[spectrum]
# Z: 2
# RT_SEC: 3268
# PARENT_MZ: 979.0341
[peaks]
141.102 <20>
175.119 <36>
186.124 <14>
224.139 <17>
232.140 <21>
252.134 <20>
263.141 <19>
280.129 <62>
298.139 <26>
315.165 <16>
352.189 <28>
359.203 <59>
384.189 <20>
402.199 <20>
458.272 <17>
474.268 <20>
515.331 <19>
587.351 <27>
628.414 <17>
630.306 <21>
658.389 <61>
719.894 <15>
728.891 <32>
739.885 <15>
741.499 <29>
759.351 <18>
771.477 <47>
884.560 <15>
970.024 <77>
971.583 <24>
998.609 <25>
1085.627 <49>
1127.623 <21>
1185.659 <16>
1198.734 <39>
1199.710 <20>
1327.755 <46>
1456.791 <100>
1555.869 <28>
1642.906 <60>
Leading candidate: [Carbamidomethyl]-EKSVEELNTELLNLLR [0.45]; else EK[Carbamidomethyl]SVEELNTELLNLLR [0.20]; else E[Carbamidomethyl]KSVEELNTELLNLLR [0.10]
Same sequence; the site is what is uncertain.
Observed mass: 1956.054 Da
Peak annotations, taking the likeliest candidate:
175.119 y1
298.139 b2-NH3
315.165 b2
384.189 b3-H2O
402.199 b3
515.331 y4
628.414 y5
630.306 b5
719.894 y12-H2O(2+)
728.891 y12(2+)
741.499 y6
759.351 b6
970.024 precursor-H2O(2+)
971.583 y8
1085.627 y9
1198.734 y10
1327.755 y11
1456.791 y12
1555.869 y13
1642.906 y14

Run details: The sample: method: data-dependent acquisition. Proteins were subjected to digestion with trypsin. Dissociation method: HCD.